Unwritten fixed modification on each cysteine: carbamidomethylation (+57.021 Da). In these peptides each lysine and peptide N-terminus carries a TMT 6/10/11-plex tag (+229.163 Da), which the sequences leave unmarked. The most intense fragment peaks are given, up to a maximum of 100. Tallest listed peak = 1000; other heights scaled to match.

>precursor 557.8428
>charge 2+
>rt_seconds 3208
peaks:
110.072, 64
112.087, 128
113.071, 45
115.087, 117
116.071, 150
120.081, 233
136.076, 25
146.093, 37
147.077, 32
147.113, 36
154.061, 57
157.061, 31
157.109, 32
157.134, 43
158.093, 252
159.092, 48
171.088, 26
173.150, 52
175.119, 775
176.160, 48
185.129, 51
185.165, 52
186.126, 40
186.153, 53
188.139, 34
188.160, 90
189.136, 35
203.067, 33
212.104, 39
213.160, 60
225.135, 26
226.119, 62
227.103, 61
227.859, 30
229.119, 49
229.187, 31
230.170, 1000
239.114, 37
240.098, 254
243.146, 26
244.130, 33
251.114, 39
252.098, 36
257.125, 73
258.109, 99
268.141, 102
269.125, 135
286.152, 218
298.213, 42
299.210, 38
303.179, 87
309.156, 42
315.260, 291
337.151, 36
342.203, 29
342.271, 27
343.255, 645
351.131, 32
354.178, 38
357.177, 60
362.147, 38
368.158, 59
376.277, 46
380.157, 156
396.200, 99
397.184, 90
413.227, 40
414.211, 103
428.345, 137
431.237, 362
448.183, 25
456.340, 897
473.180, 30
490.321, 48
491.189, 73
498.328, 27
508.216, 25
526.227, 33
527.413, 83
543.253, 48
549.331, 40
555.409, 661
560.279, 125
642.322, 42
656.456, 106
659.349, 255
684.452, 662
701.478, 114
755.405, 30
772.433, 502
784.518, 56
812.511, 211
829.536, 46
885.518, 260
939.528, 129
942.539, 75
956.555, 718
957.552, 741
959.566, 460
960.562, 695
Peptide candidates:
1. LIVEQQR, probability 0.99
Modifications: only the fixed ones
Chemical formula: C46[13C]4H88N13[15N]O14
Matched intensity: 57%
Backbone bonds with an ion: 6 of 6
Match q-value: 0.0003
From protein: Large ribosomal subunit protein uL11m (mRpL11, Q9VFJ2)
Protein positions: 175-181
Protein's organism: Drosophila melanogaster
Observed mass: 1113.671 Da
Stretches of unproven order: none
Peak annotations:
175.12  y1
303.18  y2
431.24  y3
560.28  y4
659.35  y5
772.43  y6
343.26  b1
456.34  b2
555.41  b3
684.45  b4
812.51  b5
157.11  y1-H2O
158.09  y1-NH3
286.15  y2-NH3
413.23  y3-H2O
414.21  y3-NH3
543.25  y4-NH3
642.32  y5-NH3
755.41  y6-NH3
315.26  a1
428.35  a2
527.41  a3
656.46  a4
784.52  a5
549.33  precursor-NH3(2+)
185.17  internal IV-CO
213.16  internal IV
229.12  internal VE
240.10  internal EQ-H2O
257.13  internal QQ
258.11  internal EQ
342.20  internal IVE
357.18  internal VEQ
112.09  imm. R-NH3
230.17  intact tag

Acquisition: Species: Drosophila melanogaster. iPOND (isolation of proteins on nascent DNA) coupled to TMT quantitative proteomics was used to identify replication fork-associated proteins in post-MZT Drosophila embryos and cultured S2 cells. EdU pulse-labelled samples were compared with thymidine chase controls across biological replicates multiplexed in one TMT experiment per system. The sample: extract: iPOND streptavidin pull-down of EdU-labelled nascent chromatin; multiplexed conditions: EdU pulse and thymidine chase replicates. The digestion used trypsin. Fragmentation was carried out by HCD.